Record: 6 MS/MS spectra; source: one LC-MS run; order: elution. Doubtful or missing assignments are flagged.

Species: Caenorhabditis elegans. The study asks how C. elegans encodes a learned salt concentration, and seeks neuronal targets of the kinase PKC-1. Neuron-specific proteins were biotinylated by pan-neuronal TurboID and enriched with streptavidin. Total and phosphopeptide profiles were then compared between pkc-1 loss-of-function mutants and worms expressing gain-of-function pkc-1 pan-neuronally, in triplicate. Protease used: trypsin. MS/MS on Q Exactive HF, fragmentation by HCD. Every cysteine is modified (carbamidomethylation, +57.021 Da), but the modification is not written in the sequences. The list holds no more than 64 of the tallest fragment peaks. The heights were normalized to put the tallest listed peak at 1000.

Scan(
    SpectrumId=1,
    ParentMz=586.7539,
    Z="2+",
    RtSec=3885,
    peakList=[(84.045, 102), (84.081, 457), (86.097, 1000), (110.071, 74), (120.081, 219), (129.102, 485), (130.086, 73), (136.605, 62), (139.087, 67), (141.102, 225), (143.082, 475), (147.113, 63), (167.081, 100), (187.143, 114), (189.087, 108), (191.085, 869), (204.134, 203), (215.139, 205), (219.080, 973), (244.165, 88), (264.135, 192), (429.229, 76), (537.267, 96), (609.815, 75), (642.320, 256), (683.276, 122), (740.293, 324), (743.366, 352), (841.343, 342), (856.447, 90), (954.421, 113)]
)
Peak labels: 84.081 is imm(K-NH3), 86.097 is imm(L/I), 129.102 is y1-H2O, 130.086 is y1-NH3, 147.113 is y1, 187.143 is internal-IT-CO, 191.085 is a2, 215.139 is internal-IT, 219.080 is b2, 244.165 is y2, 642.320 is y8-H3PO4, 683.276 is y7, 740.293 is y8, 743.366 is y9-H3PO4, 841.343 is y9, 856.447 is y10-H3PO4, 954.421 is y10
Peptide: SMITGSGAGS[Phospho]PK 0.80 / SMITGS[Phospho]GAGSPK 0.20
Too few site-determining ions to place the modification firmly.
Protein: RRM domain-containing protein (etr-1, A0A0K3AUP0)
Position in protein: 232-243
Measured neutral mass: 1171.493 Da

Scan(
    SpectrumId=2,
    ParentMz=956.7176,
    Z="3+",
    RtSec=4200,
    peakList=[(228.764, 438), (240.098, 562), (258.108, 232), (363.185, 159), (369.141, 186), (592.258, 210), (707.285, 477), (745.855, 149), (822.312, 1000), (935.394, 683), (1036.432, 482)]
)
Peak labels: 240.098 is b2-H2O, 258.108 is b2, 363.185 is y3, 592.258 is y5, 707.285 is y6, 822.312 is y7, 935.394 is y8, 1036.432 is y9
Peptide: EQGPPS[Phospho]TIKESSES[Phospho]SQTIDDNDSEK 0.10 / EQGPPS[Phospho]TIKESS[Phospho]ESSQTIDDNDSEK 0.10 / EQGPPSTIKESS[Phospho]ES[Phospho]SQTIDDNDSEK 0.10 / EQGPPSTIKES[Phospho]SES[Phospho]SQTIDDNDSEK 0.10 / other 0.60
Too few site-determining ions to place the modification firmly.
Measured neutral mass: 2867.131 Da

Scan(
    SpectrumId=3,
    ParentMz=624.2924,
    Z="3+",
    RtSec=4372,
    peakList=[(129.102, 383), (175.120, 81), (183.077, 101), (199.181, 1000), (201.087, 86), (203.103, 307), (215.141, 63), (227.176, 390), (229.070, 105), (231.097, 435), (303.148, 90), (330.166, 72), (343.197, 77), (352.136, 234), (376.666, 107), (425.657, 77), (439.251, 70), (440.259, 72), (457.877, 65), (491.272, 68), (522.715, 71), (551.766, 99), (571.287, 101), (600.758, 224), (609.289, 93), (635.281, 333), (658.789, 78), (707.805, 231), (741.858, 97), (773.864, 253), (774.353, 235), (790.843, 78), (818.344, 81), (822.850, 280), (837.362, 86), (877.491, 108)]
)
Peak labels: 175.120 is y1, 199.181 is a2, 203.103 is internal-TE-CO, 215.141 is internal-LT, 227.176 is b2, 231.097 is internal-TE, 330.166 is internal-TEV, 439.251 is b4-H2O, 522.715 is y8++, 551.766 is y10-H3PO4++, 571.287 is y5-CH4SO, 600.758 is y10++, 609.289 is y11-H3PO4++, 635.281 is y5, 707.805 is y12++, 773.864 is y14-H3PO4++, 818.344 is y7-H3PO4, 822.850 is y14++
Peptide: ILTEVDGVKNS[Phospho]PEM[Oxidation]SR 0.99
Calculated mass: 1869.8543 Da
Backbone bonds with an ion: 6 of 15
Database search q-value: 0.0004
Protein: Protein tincar (CELE_K09F5.6, A0A5E4LWH3)
Position in protein: 526-541
Measured neutral mass: 1869.855 Da

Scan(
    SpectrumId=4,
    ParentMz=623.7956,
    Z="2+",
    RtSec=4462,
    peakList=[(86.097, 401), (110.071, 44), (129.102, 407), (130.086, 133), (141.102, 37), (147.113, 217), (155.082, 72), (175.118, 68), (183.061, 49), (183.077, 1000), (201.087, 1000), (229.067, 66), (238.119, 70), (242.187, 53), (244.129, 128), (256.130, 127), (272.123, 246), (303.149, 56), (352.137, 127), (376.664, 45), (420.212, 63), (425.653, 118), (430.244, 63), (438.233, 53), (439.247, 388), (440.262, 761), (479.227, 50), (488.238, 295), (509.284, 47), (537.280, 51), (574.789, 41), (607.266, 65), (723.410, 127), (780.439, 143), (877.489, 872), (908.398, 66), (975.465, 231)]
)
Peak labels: 86.097 is imm(L/I), 155.082 is internal-PG, 175.118 is y1, 183.077 is b2-H2O, 201.087 is b2, 238.119 is internal-PGT-H2O, 244.129 is a3, 256.130 is internal-PGT, 272.123 is b3, 439.247 is y9-H3PO4++, 440.262 is y4, 479.227 is y9-H2O++, 488.238 is y9++, 509.284 is y5-H3PO4, 607.266 is y5, 723.410 is y7-H3PO4, 780.439 is y8-H3PO4, 877.489 is y9-H3PO4, 975.465 is y9
Peptide: [Acetyl]-SAAPGTIS[Phospho]PPAR 0.98
Calculated mass: 1245.5755 Da
Backbone bonds with an ion: 5 of 11
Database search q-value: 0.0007
Protein: PH domain-containing protein (tbc-2, Q23419)
Position in protein: 2-13
Measured neutral mass: 1245.577 Da

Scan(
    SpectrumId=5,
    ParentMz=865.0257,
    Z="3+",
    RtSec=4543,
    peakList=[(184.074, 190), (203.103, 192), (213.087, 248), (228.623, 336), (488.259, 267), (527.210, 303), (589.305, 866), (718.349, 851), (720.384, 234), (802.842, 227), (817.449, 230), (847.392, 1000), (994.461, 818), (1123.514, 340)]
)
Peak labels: 203.103 is a2, 213.087 is b2-H2O, 488.259 is y4, 527.210 is b5-H2O, 589.305 is y5, 718.349 is y6, 847.392 is y7, 994.461 is y8, 1123.514 is y9
Peptide: ETANEITKDDS[Phospho]GEEFEETNAQR 0.45 / ETANEIT[Phospho]KDDSGEEFEETNAQR 0.20 / ET[Phospho]ANEITKDDSGEEFEETNAQR 0.20
Too few site-determining ions to place the modification firmly.
Protein: Telomere length regulation protein clk-2 (clk-2, Q95YE9)
Position in protein: 463-484
Measured neutral mass: 2592.055 Da

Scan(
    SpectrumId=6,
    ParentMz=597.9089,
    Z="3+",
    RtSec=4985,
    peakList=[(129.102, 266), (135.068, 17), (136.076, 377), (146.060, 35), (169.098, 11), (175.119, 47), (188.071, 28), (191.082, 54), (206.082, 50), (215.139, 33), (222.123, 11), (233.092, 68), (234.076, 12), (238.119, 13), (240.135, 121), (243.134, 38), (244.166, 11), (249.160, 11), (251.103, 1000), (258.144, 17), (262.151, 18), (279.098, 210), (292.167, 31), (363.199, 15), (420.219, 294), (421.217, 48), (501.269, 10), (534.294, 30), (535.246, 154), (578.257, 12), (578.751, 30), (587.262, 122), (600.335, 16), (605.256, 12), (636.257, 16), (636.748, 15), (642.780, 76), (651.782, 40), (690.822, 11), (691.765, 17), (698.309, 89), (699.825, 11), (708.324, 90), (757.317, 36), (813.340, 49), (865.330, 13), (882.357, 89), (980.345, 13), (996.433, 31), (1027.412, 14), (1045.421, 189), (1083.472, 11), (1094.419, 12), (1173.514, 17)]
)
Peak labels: 136.076 is imm(Y), 175.119 is y1, 215.139 is internal-LE-CO, 240.135 is internal-EK-H2O, 243.134 is internal-LE, 251.103 is a2, 258.144 is internal-EK, 262.151 is y2, 279.098 is b2, 292.167 is internal-KY, 363.199 is y3, 420.219 is y4, 534.294 is internal-YLEK, 535.246 is y5, 587.262 is y10-H3PO4++, 636.257 is y10++, 651.782 is y11-H3PO4++, 691.765 is y11-H2O++, 698.309 is y6, 708.324 is y12-H3PO4++, 757.317 is y12++, 813.340 is y7, 882.357 is y8-H3PO4, 980.345 is y8, 996.433 is b8-H3PO4, 1045.421 is y9-H3PO4, 1094.419 is b8, 1173.514 is y10-H3PO4
Peptide: DYLEKYS[Phospho]DYDGTSR 0.99
Calculated mass: 1790.7036 Da
Backbone bonds with an ion: 10 of 13
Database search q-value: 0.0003
Protein: Intermediate Filament Organize (ifo-1, Q20330)
Position in protein: 393-406
Measured neutral mass: 1790.705 Da